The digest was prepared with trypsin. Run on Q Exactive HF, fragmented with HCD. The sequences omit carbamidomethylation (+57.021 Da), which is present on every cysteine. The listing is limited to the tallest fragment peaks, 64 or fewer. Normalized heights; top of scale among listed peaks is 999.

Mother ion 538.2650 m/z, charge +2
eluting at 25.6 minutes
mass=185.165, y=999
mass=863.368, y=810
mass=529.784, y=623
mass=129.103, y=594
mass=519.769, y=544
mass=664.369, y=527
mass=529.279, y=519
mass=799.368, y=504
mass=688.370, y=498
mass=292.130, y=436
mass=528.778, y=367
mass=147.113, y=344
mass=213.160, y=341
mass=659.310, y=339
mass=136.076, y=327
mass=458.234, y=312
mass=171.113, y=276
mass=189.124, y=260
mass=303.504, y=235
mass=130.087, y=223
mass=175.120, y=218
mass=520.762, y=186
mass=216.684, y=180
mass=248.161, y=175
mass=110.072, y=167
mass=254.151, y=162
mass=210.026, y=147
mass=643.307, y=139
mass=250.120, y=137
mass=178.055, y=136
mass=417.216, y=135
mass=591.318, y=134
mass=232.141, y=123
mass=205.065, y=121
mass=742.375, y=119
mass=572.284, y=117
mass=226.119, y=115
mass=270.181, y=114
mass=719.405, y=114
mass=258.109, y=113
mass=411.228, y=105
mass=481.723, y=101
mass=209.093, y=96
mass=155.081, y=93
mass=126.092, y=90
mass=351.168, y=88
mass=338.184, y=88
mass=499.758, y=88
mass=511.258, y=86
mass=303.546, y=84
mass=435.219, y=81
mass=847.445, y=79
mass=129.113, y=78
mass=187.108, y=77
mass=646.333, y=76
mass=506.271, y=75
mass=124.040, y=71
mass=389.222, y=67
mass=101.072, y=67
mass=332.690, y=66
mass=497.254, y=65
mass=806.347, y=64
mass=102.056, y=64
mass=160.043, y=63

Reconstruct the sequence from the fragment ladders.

With a charge of 2+, the precursor at m/z 538.2650 amounts to 1074.515 Da as a neutral molecule.

y series, C-terminal residue first, counted from water plus a proton (19.018):
y1 175.120: +156.102 = R
y2 232.141: +57.021 = G
y4 458.234: +226.093 = perhaps E + P (order unknown)
y5 572.284: +114.050 = N
y6 659.310: +87.026 = S
y7 806.347: +147.037 = M(+15.99)
y8 863.368: +57.021 = G
From the final y ion to the full peptide (MH+): 212.15 = perhaps L/I + V (order unknown)

b ladder as read from the N-terminus, with a proton (1.007) as the base:
b2 213.160: +212.153 = perhaps L/I + V (order unknown)
b3 270.181: +57.021 = G
b4 417.216: +147.035 = M(+15.99)

Together the steps give {212.153}GM(ox)SN{226.093}GR, with each open stretch written as its mass.

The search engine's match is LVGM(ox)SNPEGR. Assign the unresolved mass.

- LV: calculated 212.152, observed 212.153
- PE: calculated 226.095, observed 226.093
Calculated mass 1074.513 Da; observed 1074.515 Da.

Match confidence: 0.99
Peak assignments:
102.06,imm. E
129.11,imm. R
175.12,y1
185.17,a2
213.16,b2
232.14,y2
270.18,b3
389.22,a4
417.22,b4
458.23,y4
481.72,y9++
572.28,y5
659.31,y6
799.37,y8-CH4SO
806.35,y7
863.37,y8